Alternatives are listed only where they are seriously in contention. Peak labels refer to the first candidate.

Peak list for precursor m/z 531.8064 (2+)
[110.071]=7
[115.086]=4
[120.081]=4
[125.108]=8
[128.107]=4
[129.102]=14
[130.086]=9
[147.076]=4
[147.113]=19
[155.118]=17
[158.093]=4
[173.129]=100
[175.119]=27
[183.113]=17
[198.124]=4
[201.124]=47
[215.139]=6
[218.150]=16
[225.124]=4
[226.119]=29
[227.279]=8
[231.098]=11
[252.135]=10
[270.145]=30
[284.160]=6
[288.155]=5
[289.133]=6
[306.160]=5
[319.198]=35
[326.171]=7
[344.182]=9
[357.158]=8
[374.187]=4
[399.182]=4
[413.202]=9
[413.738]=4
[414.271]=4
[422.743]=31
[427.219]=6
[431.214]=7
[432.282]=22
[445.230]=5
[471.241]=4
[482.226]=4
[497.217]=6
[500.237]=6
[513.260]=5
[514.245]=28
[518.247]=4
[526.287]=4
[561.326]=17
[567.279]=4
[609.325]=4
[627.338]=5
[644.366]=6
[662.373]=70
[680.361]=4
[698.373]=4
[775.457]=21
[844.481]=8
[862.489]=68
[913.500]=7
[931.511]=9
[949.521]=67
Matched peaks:
129.102 y1-H2O
130.086 y1-NH3
147.113 y1
173.129 a2
183.113 b2-H2O
201.124 b2
215.139 int(LT)
218.150 y2
231.098 int(TE)
270.145 b3-H2O
288.155 b3
319.198 y3
326.171 int(LTE-H2O)
344.182 int(LTE)
414.271 y4-H2O
422.743 y8-H2O++
431.214 int(SLTE)
432.282 y4
445.230 int(TELT)
561.326 y5
644.366 y6-H2O
662.373 y6
775.457 y7
844.481 y8-H2O
862.489 y8
931.511 y9-H2O
949.521 y9
First choice: LSSLTELTAK (confident)
Calculated monoisotopic mass: 1061.5968 Da
Backbone bonds with an ion: 9 of 9
Measured neutral mass: 1061.598 Da

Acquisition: Protease: trypsin. The fragmentation method was HCD.